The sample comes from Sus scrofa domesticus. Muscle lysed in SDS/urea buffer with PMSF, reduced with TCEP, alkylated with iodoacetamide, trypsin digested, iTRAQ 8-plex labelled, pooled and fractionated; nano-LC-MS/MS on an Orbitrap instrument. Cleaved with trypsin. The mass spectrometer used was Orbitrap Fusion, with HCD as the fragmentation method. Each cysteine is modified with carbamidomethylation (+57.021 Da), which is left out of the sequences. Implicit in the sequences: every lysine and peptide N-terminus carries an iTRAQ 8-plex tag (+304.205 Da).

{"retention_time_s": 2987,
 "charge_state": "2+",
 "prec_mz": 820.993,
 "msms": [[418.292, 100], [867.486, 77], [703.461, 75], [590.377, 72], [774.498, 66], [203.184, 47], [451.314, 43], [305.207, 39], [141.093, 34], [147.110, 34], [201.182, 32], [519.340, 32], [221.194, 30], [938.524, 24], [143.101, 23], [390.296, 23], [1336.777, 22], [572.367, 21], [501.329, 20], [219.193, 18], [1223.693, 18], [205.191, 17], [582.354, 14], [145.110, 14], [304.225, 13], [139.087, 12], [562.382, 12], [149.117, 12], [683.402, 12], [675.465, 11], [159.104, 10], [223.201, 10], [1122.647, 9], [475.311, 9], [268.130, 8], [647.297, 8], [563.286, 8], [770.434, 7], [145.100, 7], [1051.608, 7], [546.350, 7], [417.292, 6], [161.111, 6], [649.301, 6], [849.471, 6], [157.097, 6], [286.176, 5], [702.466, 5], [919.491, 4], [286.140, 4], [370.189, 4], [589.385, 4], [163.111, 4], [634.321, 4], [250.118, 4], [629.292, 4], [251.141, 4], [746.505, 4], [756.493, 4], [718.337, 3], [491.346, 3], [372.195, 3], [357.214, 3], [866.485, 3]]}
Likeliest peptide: ITALAPSTMK [0.65] / LTALAPSTMK [0.35]
Measured neutral mass: 1639.971 Da
Peak assignments under the best match:
451.314: y1+
582.354: y2+
683.402: y3+
770.434: y4+
867.486: y5+
938.524: y6+
1051.608: y7+
1122.647: y8+
1223.693: y9+
418.292: b1+
519.340: b2+
590.377: b3+
703.461: b4+
774.498: b5+
849.471: y5-H2O+
501.329: b2-H2O+
572.367: b3-H2O+
756.493: b5-H2O+
390.296: a1+
491.346: a2+
562.382: a3+
675.465: a4+
746.505: a5+
268.130: internal PST-H2O
286.140: internal PST
286.176: internal TAL
357.214: internal TALA